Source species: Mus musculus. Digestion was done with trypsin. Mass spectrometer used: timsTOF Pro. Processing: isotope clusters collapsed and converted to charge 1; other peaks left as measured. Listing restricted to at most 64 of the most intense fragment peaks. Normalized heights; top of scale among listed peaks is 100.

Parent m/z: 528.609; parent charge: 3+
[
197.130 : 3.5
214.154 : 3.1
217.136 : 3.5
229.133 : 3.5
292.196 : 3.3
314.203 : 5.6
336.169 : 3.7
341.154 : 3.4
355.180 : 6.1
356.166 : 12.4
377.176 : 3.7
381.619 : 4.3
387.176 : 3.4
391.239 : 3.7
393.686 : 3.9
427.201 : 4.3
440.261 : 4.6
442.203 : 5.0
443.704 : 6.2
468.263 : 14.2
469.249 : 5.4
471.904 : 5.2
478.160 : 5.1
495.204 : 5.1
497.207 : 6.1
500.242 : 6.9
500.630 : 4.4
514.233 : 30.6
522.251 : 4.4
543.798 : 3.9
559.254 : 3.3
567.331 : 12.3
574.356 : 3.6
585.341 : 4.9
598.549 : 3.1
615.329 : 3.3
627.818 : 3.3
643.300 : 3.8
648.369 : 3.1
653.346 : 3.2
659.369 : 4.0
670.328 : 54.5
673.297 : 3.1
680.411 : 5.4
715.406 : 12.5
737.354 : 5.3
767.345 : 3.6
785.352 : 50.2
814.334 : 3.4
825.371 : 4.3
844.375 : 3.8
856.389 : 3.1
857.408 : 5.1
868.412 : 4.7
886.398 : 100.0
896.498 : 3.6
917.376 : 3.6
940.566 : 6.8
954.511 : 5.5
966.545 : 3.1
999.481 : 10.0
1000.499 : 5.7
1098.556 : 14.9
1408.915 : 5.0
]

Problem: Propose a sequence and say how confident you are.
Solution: QLMIVITDGVSHDR
Chance of being right: 0.99
Next best: nothing close

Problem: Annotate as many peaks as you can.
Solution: a2 214.15, b3-H2O 355.18, b3-NH3 356.17, y3 427.20, y8++ 443.70, b4-H2O 468.26, b4-NH3 469.25, y4-NH3 497.21, y9++ 500.24, y4 514.23, b5-H2O 567.33, b5 585.34, y6 670.33, b6-H2O 680.41, y7-H2O 767.35, y7 785.35, y8 886.40, b8-H2O 896.50, b9-NH3 954.51, y9 999.48, y10 1098.56

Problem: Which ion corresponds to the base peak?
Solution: The ion y8 gives the peak at m/z 886.398; it corresponds to the last 8 residues (TDGVSHDR), charge 1+.

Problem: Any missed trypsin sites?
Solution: Zero.